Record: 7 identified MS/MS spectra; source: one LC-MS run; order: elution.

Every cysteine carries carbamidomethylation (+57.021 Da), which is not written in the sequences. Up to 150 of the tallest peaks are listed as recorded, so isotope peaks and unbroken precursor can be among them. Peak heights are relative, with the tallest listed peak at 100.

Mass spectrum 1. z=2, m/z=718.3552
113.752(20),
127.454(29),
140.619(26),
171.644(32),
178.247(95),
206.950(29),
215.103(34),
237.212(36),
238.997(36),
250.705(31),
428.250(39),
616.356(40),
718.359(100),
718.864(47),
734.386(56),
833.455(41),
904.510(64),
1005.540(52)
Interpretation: VDESTAVTSENRK (confidence 0.90)
Modified residues: none; Mass error: +0.6 ppm; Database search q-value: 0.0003
Interpreted peaks: 215.103 b2, 718.359 p 2+, 718.864 p 2+ isotope, 734.386 y6, 833.455 y7, 1005.540 y9

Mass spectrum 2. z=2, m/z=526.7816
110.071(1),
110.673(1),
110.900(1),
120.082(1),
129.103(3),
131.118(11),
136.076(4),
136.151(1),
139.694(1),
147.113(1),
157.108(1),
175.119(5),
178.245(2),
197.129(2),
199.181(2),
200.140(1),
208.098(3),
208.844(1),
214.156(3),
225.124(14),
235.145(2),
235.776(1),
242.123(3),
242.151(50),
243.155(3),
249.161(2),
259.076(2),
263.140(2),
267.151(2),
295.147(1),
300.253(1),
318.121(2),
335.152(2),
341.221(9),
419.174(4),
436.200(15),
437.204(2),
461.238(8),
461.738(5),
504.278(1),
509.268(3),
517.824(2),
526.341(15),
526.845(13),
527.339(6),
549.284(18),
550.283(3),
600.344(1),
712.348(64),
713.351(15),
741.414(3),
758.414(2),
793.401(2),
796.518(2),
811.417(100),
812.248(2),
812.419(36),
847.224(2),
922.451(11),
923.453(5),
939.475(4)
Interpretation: LQVYITCR (confidence 0.99)
Modified residues: only the fixed ones; Mass error: +0.2 ppm; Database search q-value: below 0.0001
Interpreted peaks: 136.076 immonium Y, 157.108 y1-H2O, 175.119 y1, 214.156 a2, 225.124 b2-NH3, 235.145 internal VY-CO, 242.151 b2, 243.155 b2 isotope, 263.140 internal VY, 318.121 y2-NH3, 335.152 y2, 341.221 b3, 419.174 y3-NH3, 436.200 y3, 437.204 y3 isotope, 461.238 y7-H2O 2+, 461.738 y7-H2O 2+ isotope, 549.284 y4, 550.283 y4 isotope, 600.344 b5-NH3, 712.348 y5, 713.351 y5 isotope, 793.401 y6-H2O, 811.417 y6, 812.419 y6 isotope, 922.451 y7-NH3, 923.453 y7-NH3 isotope, 939.475 y7

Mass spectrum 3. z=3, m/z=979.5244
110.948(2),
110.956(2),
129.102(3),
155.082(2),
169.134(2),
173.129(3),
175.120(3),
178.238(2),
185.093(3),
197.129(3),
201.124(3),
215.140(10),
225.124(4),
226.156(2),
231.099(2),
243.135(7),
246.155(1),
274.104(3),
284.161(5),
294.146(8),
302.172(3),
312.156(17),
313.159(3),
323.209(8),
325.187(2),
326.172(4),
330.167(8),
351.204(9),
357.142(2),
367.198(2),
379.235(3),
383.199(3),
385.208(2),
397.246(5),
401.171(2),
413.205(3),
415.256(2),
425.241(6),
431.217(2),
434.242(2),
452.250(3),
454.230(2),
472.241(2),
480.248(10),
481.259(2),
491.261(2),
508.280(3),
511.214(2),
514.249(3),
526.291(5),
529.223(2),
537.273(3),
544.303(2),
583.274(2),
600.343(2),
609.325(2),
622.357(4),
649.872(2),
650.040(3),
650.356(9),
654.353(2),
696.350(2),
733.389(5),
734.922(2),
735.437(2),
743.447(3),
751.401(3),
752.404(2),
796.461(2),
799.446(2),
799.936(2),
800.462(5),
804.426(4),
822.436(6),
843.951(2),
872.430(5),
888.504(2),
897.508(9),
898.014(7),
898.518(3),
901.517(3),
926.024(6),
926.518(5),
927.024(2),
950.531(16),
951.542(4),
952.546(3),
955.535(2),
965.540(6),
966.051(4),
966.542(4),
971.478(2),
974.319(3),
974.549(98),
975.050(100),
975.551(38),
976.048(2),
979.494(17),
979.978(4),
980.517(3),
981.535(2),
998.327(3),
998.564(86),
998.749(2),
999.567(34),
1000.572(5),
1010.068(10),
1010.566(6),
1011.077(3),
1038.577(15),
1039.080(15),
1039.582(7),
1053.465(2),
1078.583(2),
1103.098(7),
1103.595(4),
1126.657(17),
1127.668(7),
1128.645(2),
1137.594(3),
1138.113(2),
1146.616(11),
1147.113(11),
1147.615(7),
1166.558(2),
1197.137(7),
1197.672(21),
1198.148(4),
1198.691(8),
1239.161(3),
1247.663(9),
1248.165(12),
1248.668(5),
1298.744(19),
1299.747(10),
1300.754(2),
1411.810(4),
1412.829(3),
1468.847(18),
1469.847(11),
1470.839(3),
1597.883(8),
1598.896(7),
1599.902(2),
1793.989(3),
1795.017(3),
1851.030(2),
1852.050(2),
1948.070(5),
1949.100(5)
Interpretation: ELSITTSEGAPGPVEGLTAKPTGPTSIVAR (confidence 0.99)
Modified residues: none; Mass error: +0.4 ppm; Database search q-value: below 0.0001
Interpreted peaks: 155.082 internal PG, 169.134 internal PV-CO, 173.129 internal LS-CO, 175.120 y1, 197.129 internal PV, 201.124 internal LS, 215.140 a2, 225.124 b2-H2O, 226.156 internal KP, 243.135 b2, 246.155 y2, 274.104 internal SEG, 302.172 a3, 312.156 b3-H2O, 313.159 b3-H2O isotope, 326.172 internal PVE, 330.167 b3, 351.204 internal PGPV, 415.256 internal LSIT, 425.241 b4-H2O, 454.230 internal PTGPT, 480.248 internal PGPVE, 526.291 b5-H2O, 544.303 b5, 649.872 y13 2+, 734.922 y15 2+, 743.447 y7, 799.446 y16 2+, 800.462 y8, 888.504 y18-H2O 2+, 897.508 y18 2+, 898.014 y18 2+ isotope, 898.518 y18 2+ 2nd isotope, 901.517 y9, 926.024 y19 2+, 926.518 y19 2+ isotope, 927.024 y19 2+ 2nd isotope, 965.540 y20-H2O 2+, 971.478 b10-H2O, 974.549 y20 2+, 975.050 y20 2+ isotope, 975.551 y20 2+ 2nd isotope, 976.048 y20 2+ 3rd isotope, 981.535 y10-NH3, 998.564 y10, 999.567 y10 isotope, 1000.572 y10 2nd isotope, 1010.068 y21 2+, 1010.566 y21 2+ isotope, 1038.577 y22 2+, 1039.080 y22 2+ isotope, 1039.582 y22 2+ 2nd isotope, 1103.098 y23 2+, 1103.595 y23 2+ isotope, 1126.657 y11, 1127.668 y11 isotope, 1137.594 b24-NH3 2+, 1138.113 y24-NH3 2+, 1146.616 y24 2+, 1147.113 y24 2+ isotope, 1147.615 y24 2+ 2nd isotope, 1197.137 y25 2+, 1239.161 y26-NH3 2+, 1247.663 y26 2+, 1248.165 y26 2+ isotope, 1248.668 y26 2+ 2nd isotope, 1298.744 y13, 1299.747 y13 isotope, 1300.754 y13 2nd isotope, 1411.810 y14, 1468.847 y15, 1469.847 y15 isotope, 1470.839 y15 2nd isotope, 1597.883 y16, 1598.896 y16 isotope, 1599.902 y16 2nd isotope, 1793.989 y18, 1851.030 y19, 1948.070 y20

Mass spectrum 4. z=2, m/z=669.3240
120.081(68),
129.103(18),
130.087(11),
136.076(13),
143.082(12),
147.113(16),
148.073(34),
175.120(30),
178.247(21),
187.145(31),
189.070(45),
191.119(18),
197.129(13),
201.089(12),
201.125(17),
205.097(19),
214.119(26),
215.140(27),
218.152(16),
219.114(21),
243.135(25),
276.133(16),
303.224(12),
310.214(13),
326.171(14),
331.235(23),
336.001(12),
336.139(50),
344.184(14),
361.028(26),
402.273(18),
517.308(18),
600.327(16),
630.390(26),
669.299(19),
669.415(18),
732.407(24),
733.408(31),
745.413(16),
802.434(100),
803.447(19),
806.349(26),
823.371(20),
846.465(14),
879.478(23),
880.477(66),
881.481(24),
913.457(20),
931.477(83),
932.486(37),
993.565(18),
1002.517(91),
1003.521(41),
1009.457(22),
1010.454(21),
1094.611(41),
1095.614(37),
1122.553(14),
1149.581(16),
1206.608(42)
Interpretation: MGFAEGDLDALAK (confidence 0.99)
Modified residues: none; Mass error: +0.1 ppm; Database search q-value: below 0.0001
Interpreted peaks: 120.081 immonium F, 129.103 y1-H2O, 130.087 y1-NH3, 147.113 y1, 189.070 b2, 191.119 internal FA-CO, 201.089 internal AE, 201.125 y2-NH3, 205.097 internal GF, 218.152 y2, 219.114 internal FA, 276.133 internal GFA, 331.235 y3, 336.139 b3, 402.273 y4, 630.390 y6, 745.413 y7, 802.434 y8, 931.477 y9, 932.486 y9 isotope, 1002.517 y10, 1003.521 y10 isotope, 1149.581 y11, 1206.608 y12
Probably co-isolated: LETLFNTLQTR (2+), giving 175.120 y1, 243.135 b2, 344.184 b3, 517.308 y4, 732.407 y6, 879.478 y7

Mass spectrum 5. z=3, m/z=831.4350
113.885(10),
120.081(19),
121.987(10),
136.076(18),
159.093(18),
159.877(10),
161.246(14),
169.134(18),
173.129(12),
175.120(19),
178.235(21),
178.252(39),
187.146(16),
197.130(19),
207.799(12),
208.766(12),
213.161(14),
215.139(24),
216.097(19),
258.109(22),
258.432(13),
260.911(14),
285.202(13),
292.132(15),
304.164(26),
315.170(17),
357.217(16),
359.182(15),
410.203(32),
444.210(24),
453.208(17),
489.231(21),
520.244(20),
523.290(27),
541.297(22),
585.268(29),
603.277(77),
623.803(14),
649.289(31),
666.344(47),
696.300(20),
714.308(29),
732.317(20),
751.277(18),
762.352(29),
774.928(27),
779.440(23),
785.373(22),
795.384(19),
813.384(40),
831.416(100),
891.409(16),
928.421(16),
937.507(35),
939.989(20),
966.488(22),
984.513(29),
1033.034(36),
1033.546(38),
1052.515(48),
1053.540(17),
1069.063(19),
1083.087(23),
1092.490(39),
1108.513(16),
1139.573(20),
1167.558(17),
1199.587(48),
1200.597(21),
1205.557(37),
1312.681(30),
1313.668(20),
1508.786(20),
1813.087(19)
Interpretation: EQIGIVSQEPVLFDGTIYENIK (confidence 0.90)
Modified residues: none; Mass error: -0.6 ppm; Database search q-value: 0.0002
Interpreted peaks: 120.081 immonium F, 136.076 immonium Y, 258.109 b2, 357.217 y3-NH3, 410.203 b4-H2O, 444.210 internal VSQE, 523.290 b5-H2O, 541.297 b5, 666.344 y5, 779.440 y6, 937.507 y8, 966.488 b9-H2O, 984.513 b9, 1033.034 y18 2+, 1052.515 y9, 1199.587 y10, 1200.597 y10 isotope, 1312.681 y11, 1508.786 y13

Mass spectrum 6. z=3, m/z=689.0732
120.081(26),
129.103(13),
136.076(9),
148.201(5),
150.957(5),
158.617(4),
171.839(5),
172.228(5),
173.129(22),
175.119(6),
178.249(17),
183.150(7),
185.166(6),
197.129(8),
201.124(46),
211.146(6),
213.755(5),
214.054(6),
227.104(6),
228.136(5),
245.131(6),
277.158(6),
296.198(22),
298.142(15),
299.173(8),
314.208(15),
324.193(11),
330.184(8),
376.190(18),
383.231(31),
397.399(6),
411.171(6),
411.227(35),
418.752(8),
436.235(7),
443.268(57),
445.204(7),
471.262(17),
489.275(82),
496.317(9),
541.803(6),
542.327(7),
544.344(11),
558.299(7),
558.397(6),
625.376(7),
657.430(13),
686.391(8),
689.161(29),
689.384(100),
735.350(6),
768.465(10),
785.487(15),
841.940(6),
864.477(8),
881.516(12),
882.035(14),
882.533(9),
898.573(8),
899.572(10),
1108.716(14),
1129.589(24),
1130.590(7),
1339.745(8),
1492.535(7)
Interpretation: GVFPEAIKDPIIQIANLVK (confidence 0.90)
Modified residues: none; Mass error: -0.3 ppm; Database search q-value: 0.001
Interpreted peaks: 120.081 immonium F, 129.103 a2, 544.344 y5, 657.430 y6, 768.465 y14 2+, 785.487 y7, 881.516 y16 2+, 898.573 y8, 1108.716 y10

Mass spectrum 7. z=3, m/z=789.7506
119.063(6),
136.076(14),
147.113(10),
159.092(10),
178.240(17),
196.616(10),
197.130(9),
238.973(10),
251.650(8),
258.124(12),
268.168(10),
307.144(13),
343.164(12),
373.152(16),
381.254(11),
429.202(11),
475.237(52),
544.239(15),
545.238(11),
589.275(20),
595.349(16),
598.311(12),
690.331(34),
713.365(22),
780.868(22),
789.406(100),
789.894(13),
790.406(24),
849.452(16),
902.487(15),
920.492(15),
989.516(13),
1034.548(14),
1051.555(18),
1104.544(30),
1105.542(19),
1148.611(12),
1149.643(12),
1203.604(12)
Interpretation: AWDLNIAPGILVDSIVTNPACK (confidence 0.99)
Modified residues: only the fixed ones; Mass error: -0.2 ppm; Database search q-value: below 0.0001
Interpreted peaks: 147.113 y1, 159.092 immonium W, 258.124 b2, 268.168 internal PGI, 307.144 y2, 343.164 internal DLN, 373.152 b3, 381.254 internal PGIL, 475.237 y4, 589.275 y5, 595.349 internal PGILVD, 690.331 y6, 713.365 b6, 902.487 y8, 989.516 y9, 1034.548 b10-NH3, 1051.555 b10, 1104.544 y10, 1105.542 y10 isotope, 1148.611 y21 2+, 1203.604 y11

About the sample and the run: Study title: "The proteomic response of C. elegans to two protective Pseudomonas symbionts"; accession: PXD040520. The sample analysed here came from Caenorhabditis elegans. The study asks how two protective Pseudomonas isolates from the natural C. elegans microbiota change the host proteome. Wild-type worms were raised on peptone-free medium plates with lawns of P. lurida MYb11, P. fluorescens MYb115 or the control E. coli OP50, and were harvested as young adults, with four biological replicates per diet. The sample: material: whole body; genotype: wild type; treatment: Pseudomonas lurida MYb11; time: 12 h post L4 (young adult); medium: peptone-free medium plates. Enzymatic digestion was performed using trypsin. The instrument was Orbitrap Fusion Lumos, and the fragmentation method was HCD.